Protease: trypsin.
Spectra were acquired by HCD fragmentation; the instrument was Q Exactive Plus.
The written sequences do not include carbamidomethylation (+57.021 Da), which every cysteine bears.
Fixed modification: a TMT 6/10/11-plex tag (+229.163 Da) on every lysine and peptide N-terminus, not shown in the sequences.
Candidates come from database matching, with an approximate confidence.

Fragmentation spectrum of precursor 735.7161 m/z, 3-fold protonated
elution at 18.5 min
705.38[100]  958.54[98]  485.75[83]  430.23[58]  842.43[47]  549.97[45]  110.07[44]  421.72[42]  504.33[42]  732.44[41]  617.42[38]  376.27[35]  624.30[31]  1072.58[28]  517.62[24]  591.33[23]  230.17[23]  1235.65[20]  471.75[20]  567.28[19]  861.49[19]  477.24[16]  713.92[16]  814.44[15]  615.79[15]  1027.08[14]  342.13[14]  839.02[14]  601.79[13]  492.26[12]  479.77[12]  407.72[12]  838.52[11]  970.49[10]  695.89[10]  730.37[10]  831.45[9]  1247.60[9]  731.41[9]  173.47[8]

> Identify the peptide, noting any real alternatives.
{"DFVNHQYNPEDIQK": 0.99}

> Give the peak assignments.
- y1, 376.27
- y2, 504.33
- y3, 617.42
- y4, 732.44
- y5, 861.49
- y6, 958.54
- y6(2+), 479.77
- y7, 1072.58
- y8, 1235.65
- b2, 492.26
- b3, 591.33
- b4, 705.38
- b5, 842.43
- b5(2+), 421.72
- b6, 970.49
- b6(2+), 485.75
- b7(2+), 567.28
- b8, 1247.60
- b8(2+), 624.30
- b6-NH3(2+), 477.24
- b8-NH3(2+), 615.79
- a5, 814.44
- internal-PED, 342.13
- immonium H, 110.07
- tag ion, 230.17

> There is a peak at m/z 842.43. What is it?
Ion: b5. m/z: 842.43. Corresponds to the first 5 residues (DFVNH), charge 1+.

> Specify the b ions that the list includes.
b2, b3, b4, b5, b6, b7 and b8.

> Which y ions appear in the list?
y1, y2, y3, y4, y5, y6, y7 and y8.

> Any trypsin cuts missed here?
The peptide contains none.